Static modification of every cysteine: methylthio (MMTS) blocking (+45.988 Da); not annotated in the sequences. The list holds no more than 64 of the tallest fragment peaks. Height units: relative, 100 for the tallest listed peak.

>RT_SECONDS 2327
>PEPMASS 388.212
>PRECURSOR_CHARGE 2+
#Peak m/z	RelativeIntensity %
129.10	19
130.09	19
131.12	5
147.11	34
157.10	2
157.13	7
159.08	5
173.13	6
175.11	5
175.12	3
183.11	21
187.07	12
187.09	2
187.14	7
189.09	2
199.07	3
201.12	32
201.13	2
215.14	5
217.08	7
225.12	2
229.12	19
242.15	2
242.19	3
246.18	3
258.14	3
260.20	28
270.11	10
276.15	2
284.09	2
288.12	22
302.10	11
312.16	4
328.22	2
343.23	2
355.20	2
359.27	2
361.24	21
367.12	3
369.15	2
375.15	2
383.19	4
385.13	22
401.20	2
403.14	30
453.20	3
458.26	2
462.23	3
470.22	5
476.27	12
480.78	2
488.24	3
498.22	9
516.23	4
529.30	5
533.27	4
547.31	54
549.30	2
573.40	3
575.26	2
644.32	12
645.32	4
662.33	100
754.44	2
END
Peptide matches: {"LDADTLK": "confident, 99%"}
Molecular formula: C33H58N8O13
Calculated mass: 774.4123 Da
Share of listed intensity explained: 78%
Bonds covered: 6 of 6
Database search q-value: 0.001
Observed mass: 774.409 Da
Fragment ions: 129.10 is y1-H2O, 130.09 is y1-NH3, 147.11 is y1, 159.08 is internal DA-CO, 187.07 is internal DA, 187.14 is internal TL-CO, 189.09 is internal DT-CO, 199.07 is internal DT-H2O, 201.12 is a2, 215.14 is internal TL, 217.08 is internal DT, 229.12 is b2, 242.19 is y2-H2O, 260.20 is y2, 270.11 is internal ADT-H2O, 288.12 is internal ADT, 302.10 is internal DAD, 343.23 is y3-H2O, 361.24 is y3, 401.20 is internal ADTL, 403.14 is internal DADT, 458.26 is y4-H2O, 476.27 is y4, 488.24 is a5, 498.22 is b5-H2O, 516.23 is b5, 529.30 is y5-H2O, 547.31 is y5, 644.32 is y6-H2O, 662.33 is y6

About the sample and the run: The sample material stems from Marchantia polymorpha. Cleavage enzyme: trypsin. Spectra from Orbitrap Exploris 480, fragmentation method HCD.